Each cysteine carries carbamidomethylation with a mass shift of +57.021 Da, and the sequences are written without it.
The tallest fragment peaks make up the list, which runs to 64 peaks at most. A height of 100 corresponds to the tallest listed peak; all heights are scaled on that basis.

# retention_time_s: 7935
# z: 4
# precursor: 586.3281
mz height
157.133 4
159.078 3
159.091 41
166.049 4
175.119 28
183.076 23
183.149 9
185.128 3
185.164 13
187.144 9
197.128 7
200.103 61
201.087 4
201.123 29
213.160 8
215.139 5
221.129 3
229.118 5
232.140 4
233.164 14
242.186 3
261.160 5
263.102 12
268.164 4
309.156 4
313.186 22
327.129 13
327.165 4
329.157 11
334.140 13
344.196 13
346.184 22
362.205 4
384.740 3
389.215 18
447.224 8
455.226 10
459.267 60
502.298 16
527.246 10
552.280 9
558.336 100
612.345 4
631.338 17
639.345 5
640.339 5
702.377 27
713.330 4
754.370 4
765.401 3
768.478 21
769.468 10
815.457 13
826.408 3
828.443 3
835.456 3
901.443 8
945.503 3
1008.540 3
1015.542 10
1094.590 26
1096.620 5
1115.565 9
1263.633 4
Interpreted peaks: y5 at 558.336, b2 at 200.103, y4 at 459.267, y1 at 175.119, y10 at 1094.590, b2-NH3 at 183.076, b3 at 313.186, y3 at 346.184, y7 at 768.478, int LF-CO at 233.164, int PND at 327.129, int IV-CO at 185.164, int LFT-H2O at 344.196, int FDA at 334.140, int FD at 263.102, y3-NH3 at 329.157, int KPND at 455.226, int TI-CO at 187.144, int IFDA at 447.224, int IV at 213.160, int TI-H2O at 197.128, int LF at 261.160, int TI at 215.139, y2 at 232.140, int AL-CO at 157.133, int LFT at 362.205, int AL at 185.128, int LK at 242.186, y7^2 at 384.740
Likeliest peptide: AQLFTIFDALKPNDPIVLNGR (strong)
Modified residues: none
Chemical formula: C108H172N28O30
Monoisotopic mass: 2341.2794 Da
Mass error: +1.7 ppm
Intensity explained: 63%
Cleavages seen: 9 of 20
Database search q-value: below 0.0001
Protein match: Thioredoxin (SPO3423, Q5LMY9)
Residues: 275-295
Species: Ruegeria pomeroyi
Residues the ladder does not order: A1-Q2, F4-K11, P12-D14, P15-I16

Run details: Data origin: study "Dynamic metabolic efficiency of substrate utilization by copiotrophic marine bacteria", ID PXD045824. Organisms in this study: Alteromonas macleodii and Ruegeria pomeroyi DSS-3. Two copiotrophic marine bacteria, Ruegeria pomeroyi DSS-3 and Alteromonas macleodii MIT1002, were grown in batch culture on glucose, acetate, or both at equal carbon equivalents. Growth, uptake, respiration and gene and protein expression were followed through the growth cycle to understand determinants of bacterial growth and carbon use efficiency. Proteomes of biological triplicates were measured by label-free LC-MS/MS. Sample conditions: strain: DSS-3; material: cells; medium: acetate. The sample was digested using trypsin. Note that the instrument was Orbitrap Fusion.